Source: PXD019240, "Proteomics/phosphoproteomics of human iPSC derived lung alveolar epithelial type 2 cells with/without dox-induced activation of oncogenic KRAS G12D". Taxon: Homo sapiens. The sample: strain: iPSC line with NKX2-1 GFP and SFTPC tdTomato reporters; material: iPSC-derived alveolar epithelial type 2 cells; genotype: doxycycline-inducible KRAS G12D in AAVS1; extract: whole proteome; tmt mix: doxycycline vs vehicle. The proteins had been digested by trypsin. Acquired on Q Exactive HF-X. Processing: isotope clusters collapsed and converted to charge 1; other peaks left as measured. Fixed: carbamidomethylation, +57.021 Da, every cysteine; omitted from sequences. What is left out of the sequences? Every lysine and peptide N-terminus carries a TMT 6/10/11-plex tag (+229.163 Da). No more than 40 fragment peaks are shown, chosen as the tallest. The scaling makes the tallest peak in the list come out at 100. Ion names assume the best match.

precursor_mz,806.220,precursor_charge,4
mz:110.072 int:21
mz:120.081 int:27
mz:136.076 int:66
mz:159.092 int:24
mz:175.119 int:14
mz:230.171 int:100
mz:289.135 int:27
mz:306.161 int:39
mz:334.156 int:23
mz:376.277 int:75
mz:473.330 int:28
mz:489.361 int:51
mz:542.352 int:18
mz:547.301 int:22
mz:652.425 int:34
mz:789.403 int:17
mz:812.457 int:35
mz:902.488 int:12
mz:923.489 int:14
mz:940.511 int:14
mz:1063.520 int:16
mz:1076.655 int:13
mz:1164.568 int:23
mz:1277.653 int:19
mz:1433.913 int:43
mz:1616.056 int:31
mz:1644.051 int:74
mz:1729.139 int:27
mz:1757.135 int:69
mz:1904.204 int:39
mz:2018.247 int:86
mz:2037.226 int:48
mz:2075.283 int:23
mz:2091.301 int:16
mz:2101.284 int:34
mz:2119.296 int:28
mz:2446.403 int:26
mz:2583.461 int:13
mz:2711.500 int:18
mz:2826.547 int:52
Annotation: 376.277 (y1), 489.361 (y2), 652.425 (y3), 812.457 (y4), 940.511 (y5), 1076.655 (b5), 1433.913 (b6), 1644.051 (b8), 1757.135 (b9), 1904.204 (b10), 2018.247 (b11), 2119.296 (b12), 923.489 (y5-NH3), 2101.284 (b12-H2O), 1616.056 (a8), 1729.139 (a9), 2091.301 (a12), 120.081 (immonium F), 136.076 (immonium Y), 230.171 (intact tag)
First choice: KFNVEKPLIFNTYQCYLK (99%)
Modified residues: only the fixed ones | Chemical formula: C141[13C]16H245N29[15N]4O36S | Matched intensity: 64% | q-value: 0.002 | From protein: Proline dehydrogenase 1, mitochondrial (PRODH, O43272) | Position in protein: 400-417 | Protein's organism: Homo sapiens